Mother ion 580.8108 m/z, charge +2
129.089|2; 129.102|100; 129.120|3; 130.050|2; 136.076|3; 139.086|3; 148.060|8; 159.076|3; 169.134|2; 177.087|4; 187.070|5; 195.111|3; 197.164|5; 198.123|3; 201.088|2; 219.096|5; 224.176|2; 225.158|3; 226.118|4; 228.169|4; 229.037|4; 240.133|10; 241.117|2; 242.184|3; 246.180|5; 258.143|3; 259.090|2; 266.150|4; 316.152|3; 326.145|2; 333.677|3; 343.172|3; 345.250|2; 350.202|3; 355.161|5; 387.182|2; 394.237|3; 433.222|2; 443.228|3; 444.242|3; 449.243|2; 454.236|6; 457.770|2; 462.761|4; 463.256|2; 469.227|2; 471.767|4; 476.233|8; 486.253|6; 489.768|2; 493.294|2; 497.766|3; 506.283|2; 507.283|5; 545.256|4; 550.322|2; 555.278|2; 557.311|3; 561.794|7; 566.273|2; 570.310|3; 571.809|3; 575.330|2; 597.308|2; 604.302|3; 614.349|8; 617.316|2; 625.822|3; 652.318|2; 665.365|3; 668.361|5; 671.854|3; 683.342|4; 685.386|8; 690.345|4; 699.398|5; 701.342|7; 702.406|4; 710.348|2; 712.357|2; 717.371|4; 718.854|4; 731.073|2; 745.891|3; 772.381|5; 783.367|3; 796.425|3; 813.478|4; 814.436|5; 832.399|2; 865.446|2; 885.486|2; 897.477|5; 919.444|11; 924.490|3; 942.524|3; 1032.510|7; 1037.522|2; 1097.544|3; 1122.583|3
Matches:
- KLSDLQKEAE (confidence 0.99)
PTMs: none; Molecular formula: C49H85N13O19; Backbone bonds with an ion: 9 of 9; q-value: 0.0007; Protein: Spectrin beta chain, non-erythrocytic 1 (SPTBN1, Q01082)
Fragment assignments:
y1-H2O	130.050
y1	148.060
y2-H2O	201.088
y2	219.096
b2-H2O	224.176
b2-NH3	225.158
b2	242.184
int LSD	316.152
b4	444.242
b8-H2O(2+)	462.761
b8-NH3(2+)	463.256
b8(2+)	471.767
y4	476.233
b9(2+)	507.283
precursor-H2O(2+)	571.809
y5	604.302
b6-NH3	668.361
b6	685.386
y6	717.371
b7	813.478
y7	832.399
y8	919.444
b8	942.524
y9	1032.510

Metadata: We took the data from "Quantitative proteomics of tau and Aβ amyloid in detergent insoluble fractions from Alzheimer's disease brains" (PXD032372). Organism: Homo sapiens. The sample: material: frontal cortex; clinical group: Alzheimer's disease. The digesting enzyme was Lys-N. Acquisition details: instrument Orbitrap Eclipse, fragmentation HCD.